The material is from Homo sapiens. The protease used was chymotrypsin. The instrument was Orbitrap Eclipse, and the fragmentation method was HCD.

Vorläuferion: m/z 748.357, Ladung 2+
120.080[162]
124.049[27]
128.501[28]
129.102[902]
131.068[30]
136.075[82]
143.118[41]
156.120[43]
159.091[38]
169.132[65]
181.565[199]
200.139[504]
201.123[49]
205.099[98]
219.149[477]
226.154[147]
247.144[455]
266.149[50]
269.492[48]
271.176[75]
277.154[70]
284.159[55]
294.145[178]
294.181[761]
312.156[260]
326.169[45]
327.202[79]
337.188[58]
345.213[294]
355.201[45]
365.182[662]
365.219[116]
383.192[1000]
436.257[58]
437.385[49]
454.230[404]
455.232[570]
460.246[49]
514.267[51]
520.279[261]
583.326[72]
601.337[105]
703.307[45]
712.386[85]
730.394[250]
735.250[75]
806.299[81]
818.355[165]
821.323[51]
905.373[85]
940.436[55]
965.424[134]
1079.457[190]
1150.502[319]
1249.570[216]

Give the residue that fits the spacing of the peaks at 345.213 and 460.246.
The match is aspartate (D): gap 115.033, residue mass 115.027.

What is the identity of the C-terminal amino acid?
Threonine [T].

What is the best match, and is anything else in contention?
VFVANFDENDPKT
How sure: confident, 99%

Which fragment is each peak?
120.08 imm(F); 219.15 a2; 247.14 b2; 327.20 y3-H2O; 345.21 y3; 460.25 y4; 514.27 b5-NH3; 818.36 y7; 965.42 y8; 1079.46 y9; 1150.50 y10; 1249.57 y11

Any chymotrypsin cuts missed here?
2 skipped, after F2 and F6.